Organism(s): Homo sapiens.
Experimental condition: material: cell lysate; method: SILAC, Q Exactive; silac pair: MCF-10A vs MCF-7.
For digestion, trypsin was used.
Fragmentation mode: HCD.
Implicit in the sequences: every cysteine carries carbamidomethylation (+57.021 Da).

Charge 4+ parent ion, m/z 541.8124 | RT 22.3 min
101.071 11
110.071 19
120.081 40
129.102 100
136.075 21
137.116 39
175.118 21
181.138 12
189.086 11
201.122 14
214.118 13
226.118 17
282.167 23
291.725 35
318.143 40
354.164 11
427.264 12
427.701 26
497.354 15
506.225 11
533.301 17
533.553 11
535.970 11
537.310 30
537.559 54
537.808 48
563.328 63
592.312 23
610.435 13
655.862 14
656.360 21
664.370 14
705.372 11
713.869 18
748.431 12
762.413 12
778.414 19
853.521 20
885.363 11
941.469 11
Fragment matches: 101.07 (imm. Q) | 136.08 (imm. Y) | 175.12 (y1) | 282.17 (y4^2+) | 427.26 (b7^2+) | 497.35 (b4) | 537.31 (precursor-18^4+) | 537.56 (precursor-17^4+) | 537.81 (precursor-17^4+ isotope) | 563.33 (y4) | 592.31 (y9^2+) | 610.44 (b5) | 656.36 (y10^2+) | 664.37 (y5) | 713.87 (y11^2+) | 778.41 (y6) | 853.52 (b7)
Best match: KRLVIQDKNKYNTPKYR [almost certain]
Precursor error: -3.3 ppm
Intensity explained: 46%
Bond coverage: 9 of 16
Protein's organism: Homo sapiens
Stretches of unproven order: K1-V4, N9-Y11, P14-Y16